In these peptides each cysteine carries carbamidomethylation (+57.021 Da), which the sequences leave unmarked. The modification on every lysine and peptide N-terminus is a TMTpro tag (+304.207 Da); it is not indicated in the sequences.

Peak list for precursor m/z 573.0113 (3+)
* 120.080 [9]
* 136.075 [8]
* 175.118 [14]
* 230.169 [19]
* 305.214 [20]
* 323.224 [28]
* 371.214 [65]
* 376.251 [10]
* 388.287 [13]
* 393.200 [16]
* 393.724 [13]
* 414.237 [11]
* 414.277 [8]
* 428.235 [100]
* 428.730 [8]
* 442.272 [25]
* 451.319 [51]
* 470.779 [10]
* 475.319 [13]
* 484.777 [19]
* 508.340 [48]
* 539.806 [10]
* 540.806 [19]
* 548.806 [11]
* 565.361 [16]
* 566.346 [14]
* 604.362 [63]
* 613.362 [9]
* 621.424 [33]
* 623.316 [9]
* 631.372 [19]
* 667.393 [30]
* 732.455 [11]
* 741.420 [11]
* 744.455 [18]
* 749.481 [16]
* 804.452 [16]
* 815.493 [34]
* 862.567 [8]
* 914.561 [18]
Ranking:
* AVEHNIQIGK - 99%
Modifications: only the fixed ones; Elemental formula: C64[13C]14H131N17[15N]4O21; Explained intensity: 56%; Backbone bonds with an ion: 9 of 9; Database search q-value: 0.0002
Marked peaks: 428.24 -> b5++, 371.21 -> b4++, 604.36 -> b3, 451.32 -> y1, 508.34 -> y2, 621.42 -> y3, 305.21 -> intact tag, 484.78 -> b6++, 749.48 -> y4, 475.32 -> b2, 732.46 -> y4-NH3, 741.42 -> b4, 548.81 -> b7++, 539.81 -> b7-H2O++, 376.25 -> b1, 862.57 -> y5

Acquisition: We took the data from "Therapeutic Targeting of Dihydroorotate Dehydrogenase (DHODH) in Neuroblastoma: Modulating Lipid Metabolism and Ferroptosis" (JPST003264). Organism(s): Homo sapiens. Conditions of this sample: strain: SK-N-BE(2)C; material: cells; medium: DMEM with 10% fetal bovine serum; mixed conditions: Regorafenib vs DMSO vehicle, DHODH shRNA knockdown vs LacZ control; fraction: fraction 7. Enzyme used for proteolysis: trypsin. Precursors were fragmented using HCD; instrument: Orbitrap Fusion Lumos.